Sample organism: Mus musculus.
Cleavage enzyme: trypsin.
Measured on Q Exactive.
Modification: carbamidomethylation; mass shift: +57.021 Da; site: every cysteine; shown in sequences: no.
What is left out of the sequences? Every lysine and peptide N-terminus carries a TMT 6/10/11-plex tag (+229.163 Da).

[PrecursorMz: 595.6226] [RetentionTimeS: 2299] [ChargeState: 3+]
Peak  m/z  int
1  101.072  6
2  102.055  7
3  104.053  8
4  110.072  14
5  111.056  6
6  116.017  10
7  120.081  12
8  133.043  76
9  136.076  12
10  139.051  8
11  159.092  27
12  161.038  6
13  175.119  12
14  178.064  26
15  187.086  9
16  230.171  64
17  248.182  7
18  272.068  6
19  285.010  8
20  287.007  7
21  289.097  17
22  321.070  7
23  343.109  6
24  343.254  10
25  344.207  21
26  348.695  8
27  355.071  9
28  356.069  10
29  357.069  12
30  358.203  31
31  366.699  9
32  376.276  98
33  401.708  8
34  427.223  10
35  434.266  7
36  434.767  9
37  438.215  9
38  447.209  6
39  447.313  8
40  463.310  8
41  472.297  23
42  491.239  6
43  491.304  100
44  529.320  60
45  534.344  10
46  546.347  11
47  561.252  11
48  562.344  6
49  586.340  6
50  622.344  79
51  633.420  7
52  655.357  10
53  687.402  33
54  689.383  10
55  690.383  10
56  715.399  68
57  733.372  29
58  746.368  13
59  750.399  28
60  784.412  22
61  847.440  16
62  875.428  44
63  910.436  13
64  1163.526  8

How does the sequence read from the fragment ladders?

The precursor is at m/z 595.6226, its charge is 3+, and its neutral mass is 1783.846 Da.

y series from the C-terminal end, starting value H2O + H+ (19.018):
y1 376.276: +357.258 = K(+229.16)
y2 491.304: +115.028 = D
y3 622.344: +131.040 = M
y4 750.399: +128.055 = Q
y5 910.436: +160.037 = C(+57.02)
MH+ - last y ion: 874.42 = an unread stretch

We read the b series from the N-terminus, starting from a proton (1.007):
b1 343.254: +342.247 = L/I with the terminal +229.16
b2 472.297: +129.043 = E
b3 529.320: +57.023 = G
b4 715.399: +186.079 = W
b5 875.428: +160.029 = C(+57.02)
b7 1163.526: +288.098 = a gap (could be C(+57.02) + Q, in either order)
Difference between MH+ less water and the last b ion: 603.32 = an unread stretch

Match: LEGWCCQMDK, calculated mass 1783.846 Da. Telling L from I takes more than these masses.

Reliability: confident, 99%
Fragment ions: y2 at 491.304, y1 at 376.276, y3 at 622.344, imm C(cam) at 133.043, b4 at 715.399, intact tag at 230.171, b3 at 529.320, b5 at 875.428, a4 at 687.402, y4-17 at 733.372, y4 at 750.399, imm W at 159.092, b2 at 472.297, int(CQ) at 289.097, a5 at 847.440, y5 at 910.436, b1 at 343.254, y4-18^2 at 366.699, imm M at 104.053, b7 at 1163.526, int(CC) at 321.070, imm E at 102.055, imm Q at 101.072, y5-17^2 at 447.209